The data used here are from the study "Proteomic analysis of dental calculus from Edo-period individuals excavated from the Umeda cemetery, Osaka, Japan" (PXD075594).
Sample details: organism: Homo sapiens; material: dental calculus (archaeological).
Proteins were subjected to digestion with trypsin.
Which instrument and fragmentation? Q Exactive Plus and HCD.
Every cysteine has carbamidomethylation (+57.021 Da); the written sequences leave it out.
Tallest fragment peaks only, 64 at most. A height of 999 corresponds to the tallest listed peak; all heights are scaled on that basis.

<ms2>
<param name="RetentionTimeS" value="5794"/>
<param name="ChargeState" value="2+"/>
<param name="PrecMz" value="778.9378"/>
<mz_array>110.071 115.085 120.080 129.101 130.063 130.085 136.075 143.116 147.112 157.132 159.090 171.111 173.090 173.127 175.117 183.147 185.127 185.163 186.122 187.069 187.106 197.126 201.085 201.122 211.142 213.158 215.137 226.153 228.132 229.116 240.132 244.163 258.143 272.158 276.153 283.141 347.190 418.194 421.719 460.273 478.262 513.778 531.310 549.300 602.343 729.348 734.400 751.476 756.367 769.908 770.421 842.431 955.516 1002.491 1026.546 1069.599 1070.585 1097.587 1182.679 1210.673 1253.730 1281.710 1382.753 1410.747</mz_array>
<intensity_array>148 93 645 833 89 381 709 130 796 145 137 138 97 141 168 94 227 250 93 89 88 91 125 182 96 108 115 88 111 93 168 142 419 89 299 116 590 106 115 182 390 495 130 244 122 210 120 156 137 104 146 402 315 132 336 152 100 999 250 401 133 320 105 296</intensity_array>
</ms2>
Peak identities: 147.112 -> y1; 276.153 -> y2; 347.190 -> y3; 460.273 -> y4; 531.310 -> y5; 602.343 -> y6; 229.116 -> b2; 729.348 -> b6; 842.431 -> b7; 421.719 -> b7++; 955.516 -> b8; 478.262 -> b8++; 1026.546 -> b9; 513.778 -> b9++; 1097.587 -> b10; 549.300 -> b10++; 1210.673 -> b11; 1281.710 -> b12; 1410.747 -> b13; 129.101 -> y1-H2O; 130.085 -> y1-NH3; 258.143 -> y2-H2O; 201.122 -> a2; 1069.599 -> a10; 1182.679 -> a11; 1382.753 -> a13; 770.421 -> p-NH3++; 157.132 -> int IA-CO; 173.090 -> int AE-CO; 185.127 -> int IA; 201.085 -> int AE
Shortlist:
1) [Acetyl]-SVNRTELIAAIAEK [99%]
Modified residues: acetylation on the N-terminus
Formula: C67H117N19O23
Theoretical neutral mass: 1555.8570 Da
Precursor error: +2.6 ppm
Share of listed intensity explained: 66%
Bonds covered: 9 of 13
Order not fixed by the main ion series: S1-V2, N3-E6